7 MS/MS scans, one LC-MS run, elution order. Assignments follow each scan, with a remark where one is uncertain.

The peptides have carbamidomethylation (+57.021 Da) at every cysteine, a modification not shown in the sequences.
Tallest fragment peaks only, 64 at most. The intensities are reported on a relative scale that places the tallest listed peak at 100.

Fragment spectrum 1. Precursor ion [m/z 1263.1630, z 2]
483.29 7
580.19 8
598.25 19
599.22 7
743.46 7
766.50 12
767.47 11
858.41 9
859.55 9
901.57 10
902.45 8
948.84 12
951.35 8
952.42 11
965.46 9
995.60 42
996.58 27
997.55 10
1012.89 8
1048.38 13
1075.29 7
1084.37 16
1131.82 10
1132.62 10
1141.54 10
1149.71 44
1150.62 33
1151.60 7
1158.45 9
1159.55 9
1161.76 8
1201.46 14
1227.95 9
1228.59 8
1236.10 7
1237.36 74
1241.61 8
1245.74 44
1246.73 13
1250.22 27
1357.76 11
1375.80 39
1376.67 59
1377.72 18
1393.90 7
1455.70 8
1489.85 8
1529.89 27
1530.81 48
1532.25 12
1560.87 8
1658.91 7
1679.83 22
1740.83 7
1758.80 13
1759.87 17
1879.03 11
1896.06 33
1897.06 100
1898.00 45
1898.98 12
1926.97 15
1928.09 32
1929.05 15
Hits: {"ATADAAKPPAAALPPADGATPAPPADAK as its M+1 isotope": 0.90}
Explained intensity: 33%
Taxon: Chlamydomonas reinhardtii
Measured neutral mass: 2524.311 Da (M+1 peak)
Fragment ions: 598.25 (y6) | 599.22 (y6 13C) | 766.50 (y8) | 948.84 (y21^2) | 965.46 (b11) | 995.60 (y11) | 996.58 (y11 13C) | 1012.89 (y22^2 or b23^2) | 1048.38 (y23^2) | 1131.82 (b13-18) | 1149.71 (b13) | 1150.62 (b13 13C) | 1228.59 (b14-18) | 1357.76 (y15-18) | 1375.80 (y15) | 1529.89 (b17) | 1740.83 (b20-18) | 1879.03 (y21-17) | 1896.06 (y21) | 1926.97 (b22)

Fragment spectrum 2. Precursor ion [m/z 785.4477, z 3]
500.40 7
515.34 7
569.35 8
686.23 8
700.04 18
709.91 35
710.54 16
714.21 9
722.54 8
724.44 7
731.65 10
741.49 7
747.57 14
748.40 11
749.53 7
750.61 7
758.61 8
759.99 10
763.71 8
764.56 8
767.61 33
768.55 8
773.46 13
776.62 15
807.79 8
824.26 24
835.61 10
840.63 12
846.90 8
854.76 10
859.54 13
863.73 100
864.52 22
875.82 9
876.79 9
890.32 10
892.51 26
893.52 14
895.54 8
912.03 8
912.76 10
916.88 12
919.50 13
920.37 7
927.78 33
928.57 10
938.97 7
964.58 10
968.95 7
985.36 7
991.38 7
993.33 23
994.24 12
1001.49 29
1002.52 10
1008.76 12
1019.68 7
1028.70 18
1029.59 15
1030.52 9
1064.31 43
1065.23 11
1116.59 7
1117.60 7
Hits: {"ILAAMKPGATLGLSHGFLLGVMR as its M+1 isotope": 0.99}
Explained intensity: 41%
Taxon: Chlamydomonas reinhardtii
Measured neutral mass: 2353.321 Da (M+1 peak)
Fragment ions: 500.40 (b5) | 515.34 (y9^2) | 686.23 (y20^3) | 709.91 (y21^3) | 731.65 (b15^2) | 759.99 (b16^2) | 835.61 (y7) | 863.73 (y17^2) | 890.32 (b18^2) | 892.51 (y8) | 893.52 (y8 13C) | 927.78 (y18^2) | 993.33 (y19^2) | 1019.68 (y20-18^2) | 1028.70 (y20^2) | 1064.31 (y21^2) | 1116.59 (y10)

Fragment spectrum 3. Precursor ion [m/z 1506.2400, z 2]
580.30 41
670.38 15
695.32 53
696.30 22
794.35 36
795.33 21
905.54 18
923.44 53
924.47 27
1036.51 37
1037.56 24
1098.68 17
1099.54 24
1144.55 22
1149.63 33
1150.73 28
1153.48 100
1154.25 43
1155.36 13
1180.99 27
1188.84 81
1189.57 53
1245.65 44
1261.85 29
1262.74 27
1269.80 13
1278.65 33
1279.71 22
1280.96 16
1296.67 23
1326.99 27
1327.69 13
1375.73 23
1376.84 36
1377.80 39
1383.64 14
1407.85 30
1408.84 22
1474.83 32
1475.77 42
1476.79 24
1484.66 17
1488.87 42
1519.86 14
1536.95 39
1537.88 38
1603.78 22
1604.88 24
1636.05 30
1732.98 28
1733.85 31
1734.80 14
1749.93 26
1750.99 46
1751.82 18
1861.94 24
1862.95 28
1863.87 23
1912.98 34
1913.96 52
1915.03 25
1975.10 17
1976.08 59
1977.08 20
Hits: {"GTVTYIAPTGHYN[Deamidated]VEEEIIEVDFQGTK": 0.60, "GTVTYIAPTGHYNVEEEIIEVDFQGTK as its M+1 isotope": 0.30}
Either deamidation, or the instrument picked a heavier isotope.
Taxon: Chlamydomonas reinhardtii
Measured neutral mass: 3010.465 Da
Fragment ions (best match): 580.30 (y5) | 695.32 (y6) | 696.30 (y6 13C) | 794.35 (y7) | 795.33 (y7 13C) | 905.54 (y8-18) | 923.44 (y8) | 924.47 (y8 13C) | 1036.51 (y9) | 1037.56 (y9 13C) | 1098.68 (b11) | 1149.63 (y10) | 1150.73 (y10 13C) | 1153.48 (y20^2) | 1245.65 (y22^2) | 1261.85 (b12) | 1262.74 (b12 13C) | 1278.65 (y11) | 1279.71 (y11 13C) | 1376.84 (b13) | 1377.80 (y24^2) | 1407.85 (y12) | 1408.84 (y12 13C) | 1475.77 (b14) | 1476.79 (b14 13C) | 1536.95 (y13) | 1537.88 (y13 13C) | 1604.88 (b15) | 1636.05 (y14) | 1750.99 (y15) | 1751.82 (y15 13C) | 1913.96 (y16) | 1915.03 (y16 13C) | 1976.08 (b18) | 1977.08 (b18 13C)

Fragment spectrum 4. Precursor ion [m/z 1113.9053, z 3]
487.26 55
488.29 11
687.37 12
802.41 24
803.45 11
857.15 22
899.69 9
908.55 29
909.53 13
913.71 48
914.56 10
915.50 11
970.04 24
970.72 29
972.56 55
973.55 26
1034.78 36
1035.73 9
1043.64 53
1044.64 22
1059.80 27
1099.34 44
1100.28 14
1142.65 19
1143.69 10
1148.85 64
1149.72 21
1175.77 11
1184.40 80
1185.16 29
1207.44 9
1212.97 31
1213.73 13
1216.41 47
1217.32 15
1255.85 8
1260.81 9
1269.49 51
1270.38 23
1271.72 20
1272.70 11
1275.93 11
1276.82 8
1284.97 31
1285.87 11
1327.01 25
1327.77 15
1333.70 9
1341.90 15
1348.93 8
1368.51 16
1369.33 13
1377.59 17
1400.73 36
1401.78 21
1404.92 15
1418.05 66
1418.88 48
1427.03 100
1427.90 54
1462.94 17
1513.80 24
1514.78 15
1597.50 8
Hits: {"AIETGWLHPTLNQHNLIEEVAGIDTVPNEK as its M+1 isotope": 0.45, "AIETGWLHPTLNQHN[Deamidated]LIEEVAGIDTVPNEK": 0.20, "AIETGWLHPTLN[Deamidated]QHNLIEEVAGIDTVPNEK": 0.20, "AIETGWLHPTLNQ[Deamidated]HNLIEEVAGIDTVPNEK": 0.10}
Either deamidation, or the instrument picked a heavier isotope.
Taxon: Chlamydomonas reinhardtii
Measured neutral mass: 3338.694 Da (M+1 peak)
Fragment ions (best match): 487.26 (y4) | 488.29 (y4 13C) | 687.37 (y6) | 802.41 (y7) | 803.45 (y7 13C) | 857.15 (b15^2 or y23^3) | 908.55 (b8) | 909.53 (b8 13C) | 913.71 (b16^2) | 915.50 (y8) | 970.04 (b17^2) | 972.56 (y9) | 973.55 (y9 13C) | 1034.78 (b18^2) | 1043.64 (y10) | 1044.64 (y10 13C) | 1099.34 (b19^2) | 1142.65 (y11) | 1143.69 (y11 13C) | 1148.85 (b20^2) | 1184.40 (b21^2) | 1212.97 (b22^2) | 1216.41 (y22^2) | 1269.49 (b23^2) | 1271.72 (y12) | 1272.70 (y12 13C) | 1284.97 (y23^2) | 1327.01 (b24^2) | 1333.70 (b12) | 1400.73 (y13) | 1401.78 (y13 13C) | 1427.03 (b26^2) | 1462.94 (y26^2) | 1513.80 (y14) | 1514.78 (y14 13C)

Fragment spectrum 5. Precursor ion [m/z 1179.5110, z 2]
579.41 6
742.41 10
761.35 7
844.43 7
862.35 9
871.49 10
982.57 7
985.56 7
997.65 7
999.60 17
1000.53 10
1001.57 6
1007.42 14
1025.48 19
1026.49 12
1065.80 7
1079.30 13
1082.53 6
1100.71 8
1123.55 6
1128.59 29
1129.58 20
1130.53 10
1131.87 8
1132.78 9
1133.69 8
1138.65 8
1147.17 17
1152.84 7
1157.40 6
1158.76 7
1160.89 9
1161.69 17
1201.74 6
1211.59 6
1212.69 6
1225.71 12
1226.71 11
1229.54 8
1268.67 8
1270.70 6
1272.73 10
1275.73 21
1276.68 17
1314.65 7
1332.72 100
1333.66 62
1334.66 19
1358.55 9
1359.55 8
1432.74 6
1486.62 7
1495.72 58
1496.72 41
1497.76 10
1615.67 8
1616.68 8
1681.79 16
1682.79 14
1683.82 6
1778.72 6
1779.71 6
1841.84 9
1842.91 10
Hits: {"VTAEDCWYGFEQEYTM[Oxidation]LAK as its M+1 isotope": 0.99}
Explained intensity: 69%
Measured neutral mass: 2357.007 Da (M+1 peak)
Fragment ions: 579.41 (y5) | 742.41 (y6) | 844.43 (b7-18) | 862.35 (b7) | 871.49 (y7) | 982.57 (y8-17) | 999.60 (y8) | 1000.53 (y8 13C) | 1007.42 (b8-18) | 1025.48 (b8) | 1026.49 (b8 13C) | 1079.30 (y17^2) | 1082.53 (b9) | 1128.59 (y9) | 1211.59 (b10-18) | 1212.69 (b10-18 13C) | 1229.54 (b10) | 1275.73 (y10) | 1276.68 (y10 13C) | 1314.65 (y11-18) | 1332.72 (y11) | 1333.66 (y11 13C) | 1358.55 (b11) | 1359.55 (b11 13C) | 1486.62 (b12) | 1495.72 (y12) | 1496.72 (y12 13C) | 1615.67 (b13) | 1616.68 (b13 13C) | 1681.79 (y13) | 1682.79 (y13 13C) | 1778.72 (b14) | 1779.71 (b14 13C) | 1841.84 (y14) | 1842.91 (y14 13C)

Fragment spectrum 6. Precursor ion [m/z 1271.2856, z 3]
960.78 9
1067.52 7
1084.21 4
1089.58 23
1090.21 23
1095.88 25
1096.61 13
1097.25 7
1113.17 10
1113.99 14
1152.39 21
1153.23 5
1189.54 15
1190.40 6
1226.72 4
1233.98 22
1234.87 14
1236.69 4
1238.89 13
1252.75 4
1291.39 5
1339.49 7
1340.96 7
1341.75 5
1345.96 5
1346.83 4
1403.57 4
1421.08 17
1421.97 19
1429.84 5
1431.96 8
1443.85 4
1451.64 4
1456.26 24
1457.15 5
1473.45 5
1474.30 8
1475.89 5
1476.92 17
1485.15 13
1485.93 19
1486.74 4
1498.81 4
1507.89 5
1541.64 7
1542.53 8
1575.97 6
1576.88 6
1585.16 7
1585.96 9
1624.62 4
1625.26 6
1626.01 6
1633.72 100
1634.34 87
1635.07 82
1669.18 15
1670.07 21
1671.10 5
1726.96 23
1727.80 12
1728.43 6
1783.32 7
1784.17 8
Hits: {"LMIDAPSLQCTLYLGN[Deamidated]VTQDDDAALREEMEALGR as its M+2 isotope": 0.50, "LMIDAPSLQCTLYLGNVTQ[Deamidated]DDDAALREEMEALGR as its M+2 isotope": 0.35}
Taxon: Chlamydomonas reinhardtii
Measured neutral mass: 3810.835 Da (M+2 peak)
Fragment ions (best match): 960.78 (y17^2) | 1067.52 (y19^2) | 1089.58 (y29^3) | 1095.88 (y20^2) | 1152.39 (y21^2) | 1189.54 (y32^3) | 1233.98 (y22^2) | 1421.08 (y25^2) | 1485.15 (y26^2) | 1541.64 (y27^2) | 1585.16 (y28^2) | 1633.72 (y29^2 or b29^2) | 1669.18 (y30^2) | 1726.96 (y31^2) | 1783.32 (y32^2)

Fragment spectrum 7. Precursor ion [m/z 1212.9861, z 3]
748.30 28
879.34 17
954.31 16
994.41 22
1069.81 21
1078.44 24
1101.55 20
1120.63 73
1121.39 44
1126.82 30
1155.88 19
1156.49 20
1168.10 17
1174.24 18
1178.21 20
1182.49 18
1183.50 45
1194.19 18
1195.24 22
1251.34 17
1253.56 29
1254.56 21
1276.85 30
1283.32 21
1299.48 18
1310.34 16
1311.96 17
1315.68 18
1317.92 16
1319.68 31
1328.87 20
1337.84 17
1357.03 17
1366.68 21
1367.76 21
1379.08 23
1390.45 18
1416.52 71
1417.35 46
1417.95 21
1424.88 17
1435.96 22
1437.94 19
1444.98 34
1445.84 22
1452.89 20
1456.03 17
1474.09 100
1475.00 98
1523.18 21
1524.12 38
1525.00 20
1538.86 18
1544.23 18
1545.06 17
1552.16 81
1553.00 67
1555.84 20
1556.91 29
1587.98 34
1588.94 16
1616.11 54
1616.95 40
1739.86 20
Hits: {"VAYAGAGVDPVASLLLCAPTSGVVNWSIIDGHVVVK as its M+2 isotope": 0.75, "VAYAGAGVDPVASLLLCAPTSGVVN[Deamidated]WSIIDGHVVVK as its M+1 isotope": 0.15}
Either deamidation, or the instrument picked a heavier isotope.
Taxon: Chlamydomonas reinhardtii
Measured neutral mass: 3635.936 Da (M+2 peak)
Fragment ions (best match): 879.34 (y25^3) | 954.31 (y18^2) | 1069.81 (y20^2) | 1101.55 (y33^3) | 1155.88 (y34^3) | 1182.49 (y22^2) | 1253.56 (b14-18) | 1254.56 (b14-18 13C) | 1319.68 (b27-18^2) | 1328.87 (b27^2) | 1366.68 (y12) | 1367.76 (y26^2) | 1416.52 (y27^2) | 1474.09 (y28^2) | 1523.18 (y29^2) | 1552.16 (y30^2) | 1616.11 (y32^2)

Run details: The sample was prepared from Chlamydomonas reinhardtii. Co-fractionation mass spectrometry (CF-MS) of Chlamydomonas reinhardtii native protein extracts, used to find conserved plant protein complexes. Whole-organism extract of strain UTEX 90 was separated by size exclusion and by ion exchange chromatography. An attempted nuclear extract of the cell-wall-less strain UTEX 2337 was separated by size exclusion. Each fraction was analysed by LC-MS/MS. Conditions of this sample: run type: fraction series; material: whole cells; fraction: 50. Proteolysis was carried out with trypsin. Fragment ions were generated by CID. Low-resolution MS/MS; allow 0.5 m/z on fragment masses.